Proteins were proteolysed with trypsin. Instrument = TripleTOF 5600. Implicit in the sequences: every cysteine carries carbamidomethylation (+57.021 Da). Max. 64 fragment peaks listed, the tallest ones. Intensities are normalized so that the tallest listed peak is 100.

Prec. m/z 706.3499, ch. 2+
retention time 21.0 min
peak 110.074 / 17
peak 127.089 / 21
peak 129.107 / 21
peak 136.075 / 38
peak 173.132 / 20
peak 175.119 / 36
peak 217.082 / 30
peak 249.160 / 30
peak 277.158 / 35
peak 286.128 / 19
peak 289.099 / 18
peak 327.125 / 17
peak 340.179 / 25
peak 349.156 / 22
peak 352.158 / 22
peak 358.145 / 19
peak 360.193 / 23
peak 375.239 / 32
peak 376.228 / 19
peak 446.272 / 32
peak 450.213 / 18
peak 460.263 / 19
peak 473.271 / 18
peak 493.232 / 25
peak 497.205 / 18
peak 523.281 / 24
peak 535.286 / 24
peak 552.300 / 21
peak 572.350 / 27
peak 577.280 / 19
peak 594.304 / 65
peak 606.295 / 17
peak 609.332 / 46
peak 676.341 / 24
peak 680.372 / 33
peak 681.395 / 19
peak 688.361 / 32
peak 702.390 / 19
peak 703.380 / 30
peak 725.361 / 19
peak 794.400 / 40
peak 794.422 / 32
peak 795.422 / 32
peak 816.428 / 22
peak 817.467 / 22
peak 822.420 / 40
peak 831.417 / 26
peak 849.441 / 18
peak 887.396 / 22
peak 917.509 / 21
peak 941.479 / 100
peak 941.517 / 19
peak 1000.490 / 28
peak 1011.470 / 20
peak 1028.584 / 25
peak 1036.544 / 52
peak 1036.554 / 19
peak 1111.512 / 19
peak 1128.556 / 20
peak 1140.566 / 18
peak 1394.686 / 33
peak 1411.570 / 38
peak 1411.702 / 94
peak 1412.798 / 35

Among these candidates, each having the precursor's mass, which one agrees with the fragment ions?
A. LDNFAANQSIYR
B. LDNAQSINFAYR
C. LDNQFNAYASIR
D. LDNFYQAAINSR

LDNQFNAYASIR, listed as C. The number of matched b and y ions is 1 for A, 1 for B, 7 for C and 1 for D.

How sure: 0.99
Fragment matches: Y immonium = 136.075 | y1 = 175.119 | y3 = 375.239 | y4 = 446.272 | y5 = 609.332 | y6 = 680.372 | y7 = 794.422 | y7 M+1 = 795.422 | y8 = 941.479 | parent = 1411.702